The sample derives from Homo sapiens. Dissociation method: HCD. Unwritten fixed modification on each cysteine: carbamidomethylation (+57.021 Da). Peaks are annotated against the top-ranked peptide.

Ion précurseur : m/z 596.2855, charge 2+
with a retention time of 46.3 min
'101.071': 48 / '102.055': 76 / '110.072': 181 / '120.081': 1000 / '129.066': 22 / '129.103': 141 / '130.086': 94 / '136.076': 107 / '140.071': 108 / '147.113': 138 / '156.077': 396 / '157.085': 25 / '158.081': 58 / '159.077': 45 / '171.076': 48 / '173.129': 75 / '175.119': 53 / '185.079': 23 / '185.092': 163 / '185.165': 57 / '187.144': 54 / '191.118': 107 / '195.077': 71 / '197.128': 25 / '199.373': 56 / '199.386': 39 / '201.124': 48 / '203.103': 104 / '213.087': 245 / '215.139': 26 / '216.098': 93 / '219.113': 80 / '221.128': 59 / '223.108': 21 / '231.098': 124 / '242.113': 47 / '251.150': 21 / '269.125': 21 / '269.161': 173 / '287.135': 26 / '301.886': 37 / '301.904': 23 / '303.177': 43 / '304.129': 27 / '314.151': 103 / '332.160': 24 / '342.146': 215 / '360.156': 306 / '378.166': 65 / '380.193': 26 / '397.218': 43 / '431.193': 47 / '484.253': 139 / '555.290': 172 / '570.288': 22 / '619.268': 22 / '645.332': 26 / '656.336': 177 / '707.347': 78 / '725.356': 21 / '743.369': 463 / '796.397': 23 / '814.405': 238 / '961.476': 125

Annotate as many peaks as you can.
- 156.08: y1
- 269.16: y2
- 397.22: y3
- 484.25: y4
- 555.29: y5
- 656.34: y6
- 743.37: y7
- 814.41: y8
- 961.48: y9
- 231.10: b2
- 378.17: b3
- 251.15: y2-H2O
- 380.19: y3-NH3
- 725.36: y7-H2O
- 796.40: y8-H2O
- 213.09: b2-H2O
- 360.16: b3-H2O
- 431.19: b4-H2O
- 619.27: b6-H2O
- 102.06: a1
- 203.10: a2
- 159.08: int. AS
- 191.12: int. FA-CO
- 216.10: int. SQ
- 219.11: int. FA
- 269.13: int. ASQ-H2O
- 287.14: int. ASQ
- 101.07: imm. Q
- 110.07: imm. H
- 120.08: imm. F

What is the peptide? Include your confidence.
ETFASTASQLH, probability 0.99

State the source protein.
Aminopeptidase B (RNPEP, Q9H4A4), residues 624 to 634.

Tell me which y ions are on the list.
y1, y2, y3, y4, y5, y6, y7, y8 and y9.